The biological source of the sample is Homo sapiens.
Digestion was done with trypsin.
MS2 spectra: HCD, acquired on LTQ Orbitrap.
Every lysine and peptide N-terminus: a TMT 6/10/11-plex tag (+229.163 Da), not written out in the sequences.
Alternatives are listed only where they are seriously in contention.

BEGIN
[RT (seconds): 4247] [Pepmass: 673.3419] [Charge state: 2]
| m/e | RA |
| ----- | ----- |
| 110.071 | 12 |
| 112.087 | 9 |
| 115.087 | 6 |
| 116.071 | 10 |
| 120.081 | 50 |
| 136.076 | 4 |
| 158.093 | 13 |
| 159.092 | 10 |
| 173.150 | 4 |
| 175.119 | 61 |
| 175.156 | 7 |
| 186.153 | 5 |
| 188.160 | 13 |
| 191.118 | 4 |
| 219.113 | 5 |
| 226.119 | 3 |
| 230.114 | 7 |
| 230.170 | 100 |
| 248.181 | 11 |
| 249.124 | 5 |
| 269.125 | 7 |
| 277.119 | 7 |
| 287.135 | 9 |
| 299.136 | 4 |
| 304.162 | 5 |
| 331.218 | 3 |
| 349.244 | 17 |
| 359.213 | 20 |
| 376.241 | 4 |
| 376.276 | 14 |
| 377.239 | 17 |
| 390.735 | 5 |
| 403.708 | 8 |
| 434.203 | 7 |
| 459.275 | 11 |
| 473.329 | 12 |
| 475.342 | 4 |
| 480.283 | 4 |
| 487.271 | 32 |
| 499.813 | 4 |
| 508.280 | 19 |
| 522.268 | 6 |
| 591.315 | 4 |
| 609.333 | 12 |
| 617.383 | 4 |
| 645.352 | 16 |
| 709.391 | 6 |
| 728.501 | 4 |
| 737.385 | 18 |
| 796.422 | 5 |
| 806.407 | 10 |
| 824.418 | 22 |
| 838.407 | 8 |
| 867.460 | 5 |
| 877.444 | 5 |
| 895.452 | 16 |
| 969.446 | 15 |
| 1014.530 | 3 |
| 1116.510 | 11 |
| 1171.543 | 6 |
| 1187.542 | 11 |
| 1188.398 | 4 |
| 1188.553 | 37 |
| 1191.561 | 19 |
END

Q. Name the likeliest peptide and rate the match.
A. FMTQSAFER
Estimated confidence: confident, 99%

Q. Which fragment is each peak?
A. cleaved tag at 230.170 | y1 at 175.119 | immonium F at 120.081 | b5 at 824.418 | b2 at 508.280 | b4 at 737.385 | b1 at 377.239 | a1 at 349.244 | b6 at 895.452 | y8 at 969.446 | y1-NH3 at 158.093 | b3 at 609.333 | b5-H2O at 806.407 | y2-NH3 at 287.135 | immonium R-NH3 at 112.087 | y7 at 838.407 | internal-FE at 277.119 | y3-NH3 at 434.203 | internal-TQ at 230.114 | y4 at 522.268 | a4 at 709.391 | b6-H2O at 877.444 | y2 at 304.162 | a6 at 867.460 | a5 at 796.422 | internal-AF at 219.113 | internal-FE-CO at 249.124 | b3-H2O at 591.315 | a2 at 480.283 | internal-AF-CO at 191.118

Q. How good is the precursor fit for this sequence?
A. The mass error is -0.5 ppm, as the calculated m/z is 673.3422.

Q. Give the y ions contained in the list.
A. y1, y2, y4, y7 and y8.